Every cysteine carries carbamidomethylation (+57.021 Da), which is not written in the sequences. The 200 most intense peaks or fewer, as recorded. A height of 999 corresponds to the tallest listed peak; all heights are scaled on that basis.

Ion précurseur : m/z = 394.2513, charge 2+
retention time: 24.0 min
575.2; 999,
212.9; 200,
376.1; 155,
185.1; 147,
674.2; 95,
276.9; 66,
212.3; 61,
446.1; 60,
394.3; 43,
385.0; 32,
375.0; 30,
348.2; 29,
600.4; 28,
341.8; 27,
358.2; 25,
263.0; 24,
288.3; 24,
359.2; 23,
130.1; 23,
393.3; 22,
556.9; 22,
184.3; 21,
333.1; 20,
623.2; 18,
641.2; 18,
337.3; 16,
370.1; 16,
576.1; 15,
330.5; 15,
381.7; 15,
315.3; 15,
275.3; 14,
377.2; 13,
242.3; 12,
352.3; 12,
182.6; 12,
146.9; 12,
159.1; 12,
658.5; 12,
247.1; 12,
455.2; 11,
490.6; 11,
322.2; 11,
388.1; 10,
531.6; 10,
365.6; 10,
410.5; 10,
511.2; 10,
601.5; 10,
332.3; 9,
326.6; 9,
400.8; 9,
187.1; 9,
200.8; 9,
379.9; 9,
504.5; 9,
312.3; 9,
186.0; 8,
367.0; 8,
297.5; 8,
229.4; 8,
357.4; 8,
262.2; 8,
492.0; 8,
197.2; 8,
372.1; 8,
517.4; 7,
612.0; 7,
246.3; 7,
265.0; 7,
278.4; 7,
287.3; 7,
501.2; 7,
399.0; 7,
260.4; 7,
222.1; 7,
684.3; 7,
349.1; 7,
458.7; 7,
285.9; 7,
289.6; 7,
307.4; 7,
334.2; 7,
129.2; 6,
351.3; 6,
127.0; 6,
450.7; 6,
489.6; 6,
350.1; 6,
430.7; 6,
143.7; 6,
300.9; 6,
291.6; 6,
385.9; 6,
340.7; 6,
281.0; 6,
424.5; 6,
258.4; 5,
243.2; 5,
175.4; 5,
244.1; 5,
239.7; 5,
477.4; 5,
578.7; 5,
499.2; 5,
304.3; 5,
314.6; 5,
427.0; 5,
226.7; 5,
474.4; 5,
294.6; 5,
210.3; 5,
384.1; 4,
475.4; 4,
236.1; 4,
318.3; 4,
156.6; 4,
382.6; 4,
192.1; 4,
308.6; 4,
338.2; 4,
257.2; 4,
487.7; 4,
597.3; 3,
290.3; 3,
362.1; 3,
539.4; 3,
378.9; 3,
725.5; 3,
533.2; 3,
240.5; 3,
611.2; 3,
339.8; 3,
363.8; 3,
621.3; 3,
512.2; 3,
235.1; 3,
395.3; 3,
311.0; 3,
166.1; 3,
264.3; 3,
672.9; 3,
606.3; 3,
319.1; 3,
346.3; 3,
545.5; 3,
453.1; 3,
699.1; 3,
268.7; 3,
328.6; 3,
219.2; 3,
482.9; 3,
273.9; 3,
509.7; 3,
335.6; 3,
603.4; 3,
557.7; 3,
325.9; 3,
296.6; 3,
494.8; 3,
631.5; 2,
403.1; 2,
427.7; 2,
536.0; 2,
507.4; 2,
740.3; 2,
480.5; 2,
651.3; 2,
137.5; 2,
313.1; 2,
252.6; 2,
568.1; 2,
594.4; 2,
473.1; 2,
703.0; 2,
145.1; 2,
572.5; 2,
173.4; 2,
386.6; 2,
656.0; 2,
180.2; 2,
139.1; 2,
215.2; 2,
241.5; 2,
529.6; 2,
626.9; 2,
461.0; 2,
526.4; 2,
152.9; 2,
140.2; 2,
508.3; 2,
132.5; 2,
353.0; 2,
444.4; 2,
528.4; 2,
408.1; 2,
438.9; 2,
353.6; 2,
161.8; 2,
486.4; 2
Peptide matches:
1. LVELSVK (confidence 0.98)
Share of listed intensity explained: 50%
Protein: Large ribosomal subunit protein uL13 (rplM, A0A2T5IHD5)
Species: Trichococcus patagoniensis
Observed mass: 786.488 Da
Order taken from the database: S5-K7
Labelled peaks: 185.1 a2, 212.9 b2, 333.1 y3, 385.0 p-18^2, 446.1 y4, 575.2 y5, 576.1 y5+i, 674.2 y6

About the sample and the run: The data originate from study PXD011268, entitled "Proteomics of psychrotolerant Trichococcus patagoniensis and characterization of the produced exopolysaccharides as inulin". Origin (species): Trichococcus patagoniensis. The sample was digested using trypsin. Precursors were fragmented using CID; instrument: LTQ Orbitrap. The fragment scans are low resolution (about ±0.5 m/z).